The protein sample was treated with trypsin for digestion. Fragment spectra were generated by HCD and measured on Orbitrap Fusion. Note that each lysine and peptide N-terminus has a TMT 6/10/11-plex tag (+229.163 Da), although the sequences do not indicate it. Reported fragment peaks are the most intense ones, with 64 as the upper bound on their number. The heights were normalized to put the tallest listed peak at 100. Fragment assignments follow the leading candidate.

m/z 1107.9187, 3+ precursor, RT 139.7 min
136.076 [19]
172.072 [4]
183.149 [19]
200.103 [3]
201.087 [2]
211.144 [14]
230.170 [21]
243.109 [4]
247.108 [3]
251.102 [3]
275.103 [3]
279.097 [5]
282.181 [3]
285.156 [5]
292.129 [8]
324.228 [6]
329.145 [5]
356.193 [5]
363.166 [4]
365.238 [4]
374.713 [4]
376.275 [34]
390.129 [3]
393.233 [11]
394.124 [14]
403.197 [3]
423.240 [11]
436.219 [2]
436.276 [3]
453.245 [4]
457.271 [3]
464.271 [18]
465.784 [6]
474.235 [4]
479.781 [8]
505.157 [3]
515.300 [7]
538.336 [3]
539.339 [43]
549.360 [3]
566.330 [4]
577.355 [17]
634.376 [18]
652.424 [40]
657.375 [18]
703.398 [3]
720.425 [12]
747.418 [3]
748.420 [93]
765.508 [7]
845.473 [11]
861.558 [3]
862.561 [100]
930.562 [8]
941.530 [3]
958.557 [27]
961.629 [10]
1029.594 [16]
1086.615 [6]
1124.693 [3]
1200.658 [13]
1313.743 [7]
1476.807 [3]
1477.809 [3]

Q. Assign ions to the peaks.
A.
mz,ion
136.076,Imm-Y
172.072,int GN
183.149,int PI-CO
200.103,int QA
201.087,int AE
211.144,int PI
230.170,cleaved tag
243.109,int AGN
251.102,int YD-CO
279.097,int YD
282.181,int PIA
285.156,int LGN
292.129,int YQ
324.228,int PIL
329.145,int QAE
356.193,int ALGN
363.166,int YQA
365.238,a1+
376.275,y1+
393.233,b1+
394.124,int YDD
436.276,a2+
453.245,int PIAGN
464.271,b2+
539.339,y2+
549.360,a3+
566.330,int PIAGNL
577.355,b3+
634.376,b4+
652.424,y3+
720.425,a5+
748.420,b5+
765.508,y4+
845.473,b6+
862.561,y5+
930.562,a7+
941.530,b7-NH3+
958.557,b7+
961.629,y6+
1029.594,b8+
1086.615,b9+
1124.693,y7+
1200.658,b10+
1313.743,b11+
1476.807,b12+
1477.809,b12+ iso1

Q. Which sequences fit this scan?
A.
1) YALGNPIAGNLYQAEYDDYVPILYK (99%)

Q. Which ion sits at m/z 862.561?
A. The peak at m/z 862.561 is y5+: the last 5 residues (PILYK), charge 1+.

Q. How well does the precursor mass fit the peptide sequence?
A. That is an error of -1.0 ppm, since the calculated m/z is 1107.9198.